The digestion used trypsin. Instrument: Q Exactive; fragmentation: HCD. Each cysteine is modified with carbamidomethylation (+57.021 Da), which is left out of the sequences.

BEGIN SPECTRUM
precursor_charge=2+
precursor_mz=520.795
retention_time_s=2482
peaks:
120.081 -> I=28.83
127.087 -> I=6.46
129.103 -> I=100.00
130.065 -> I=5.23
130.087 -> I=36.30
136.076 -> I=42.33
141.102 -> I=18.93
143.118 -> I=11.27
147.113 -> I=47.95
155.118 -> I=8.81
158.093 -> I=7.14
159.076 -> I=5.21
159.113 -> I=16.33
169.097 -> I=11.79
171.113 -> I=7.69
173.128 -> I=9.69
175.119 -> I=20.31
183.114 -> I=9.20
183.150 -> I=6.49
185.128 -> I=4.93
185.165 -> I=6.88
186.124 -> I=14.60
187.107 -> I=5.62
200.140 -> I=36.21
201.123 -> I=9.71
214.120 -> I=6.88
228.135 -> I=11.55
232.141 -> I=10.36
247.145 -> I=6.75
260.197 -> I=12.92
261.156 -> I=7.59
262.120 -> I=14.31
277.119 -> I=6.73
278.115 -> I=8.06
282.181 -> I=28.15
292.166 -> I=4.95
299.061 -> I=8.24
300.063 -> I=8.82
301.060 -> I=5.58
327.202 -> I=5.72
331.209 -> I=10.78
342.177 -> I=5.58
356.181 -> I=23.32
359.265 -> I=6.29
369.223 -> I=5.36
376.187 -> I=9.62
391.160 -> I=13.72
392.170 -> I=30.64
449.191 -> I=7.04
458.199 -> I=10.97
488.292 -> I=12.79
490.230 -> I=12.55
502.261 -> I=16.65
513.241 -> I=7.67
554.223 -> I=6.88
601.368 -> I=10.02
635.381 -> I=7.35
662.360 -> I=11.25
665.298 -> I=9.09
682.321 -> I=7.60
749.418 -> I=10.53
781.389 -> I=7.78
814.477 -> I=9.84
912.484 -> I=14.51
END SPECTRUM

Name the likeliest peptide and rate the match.
KYNFEVIK
Match probability: 99%
Runners-up: -

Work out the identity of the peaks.
imm F at 120.08, y1-H2O at 129.10, y1-NH3 at 130.09, imm Y at 136.08, y1 at 147.11, y2 at 260.20, b2 at 292.17, y3 at 359.27, internal-FEV at 376.19, internal-NFE at 391.16, internal-NFEV at 490.23, internal-YNFE at 554.22, y5 at 635.38, b5-NH3 at 665.30, b5 at 682.32, y6 at 749.42, b6 at 781.39, y7 at 912.48

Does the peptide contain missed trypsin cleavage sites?
1 altogether: after K1.

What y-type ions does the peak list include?
y1, y2, y3, y5, y6 and y7.

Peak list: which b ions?
b2, b5 and b6.